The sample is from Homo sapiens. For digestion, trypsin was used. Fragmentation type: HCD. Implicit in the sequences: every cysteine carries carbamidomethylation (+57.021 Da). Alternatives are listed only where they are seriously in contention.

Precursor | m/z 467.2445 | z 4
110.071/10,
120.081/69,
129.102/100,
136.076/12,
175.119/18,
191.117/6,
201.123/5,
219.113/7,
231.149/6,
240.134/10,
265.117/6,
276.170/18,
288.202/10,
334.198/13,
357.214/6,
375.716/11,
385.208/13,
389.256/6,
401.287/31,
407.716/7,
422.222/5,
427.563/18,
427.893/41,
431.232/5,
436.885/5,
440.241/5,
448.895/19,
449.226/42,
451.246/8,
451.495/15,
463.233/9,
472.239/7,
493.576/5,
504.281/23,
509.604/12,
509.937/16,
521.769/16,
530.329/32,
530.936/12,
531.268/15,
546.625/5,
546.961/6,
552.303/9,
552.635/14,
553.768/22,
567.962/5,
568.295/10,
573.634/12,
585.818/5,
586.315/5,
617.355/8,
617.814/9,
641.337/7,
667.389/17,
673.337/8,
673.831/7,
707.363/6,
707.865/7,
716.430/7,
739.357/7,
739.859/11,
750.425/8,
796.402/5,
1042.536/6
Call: FKLDQKYEM[Oxidation]HELLR
Estimated confidence: confident, 99%
Other contenders: none found
Formula: C84H132N22O24S
Precursor mass error: -0.9 ppm
Intensity explained: 54%
Protein match: Protein Z-dependent protease inhibitor (SERPINA10, Q9UK55)
Position in protein: 340-353
Observed mass: 1864.949 Da
Order not fixed by the main ion series: none
Ions assigned: 120.081 is imm(F), 530.329 is y4, 401.287 is y3, 504.281 is b4, 553.768 is y8²⁺, 175.119 is y1, 276.170 is b2, 667.389 is y5, 521.769 is y8-CH4SO²⁺, 451.495 is precursor-CH4SO⁴⁺+i, 531.268 is y12³⁺+i, 334.198 is y5²⁺, 136.076 is imm(Y), 573.634 is y13³⁺, 530.936 is y12³⁺, 375.716 is y6-CH4SO²⁺, 739.859 is y11²⁺+i, 288.202 is y2, 110.071 is imm(H), 463.233 is y7-H2O²⁺, 617.814 is y9²⁺, 750.425 is y6-CH4SO, 451.246 is precursor-CH4SO⁴⁺, 673.337 is y10-NH3²⁺, 739.357 is y11²⁺, 407.716 is y6²⁺, 472.239 is y7²⁺, 707.865 is y11-CH4SO²⁺+i, 707.363 is y11-CH4SO²⁺, 357.214 is int(KLD), 389.256 is b3, 1042.536 is y8-CH4SO, 440.241 is y7-CH4SO²⁺, 586.315 is y9-CH4SO²⁺+i, 585.818 is y9-CH4SO²⁺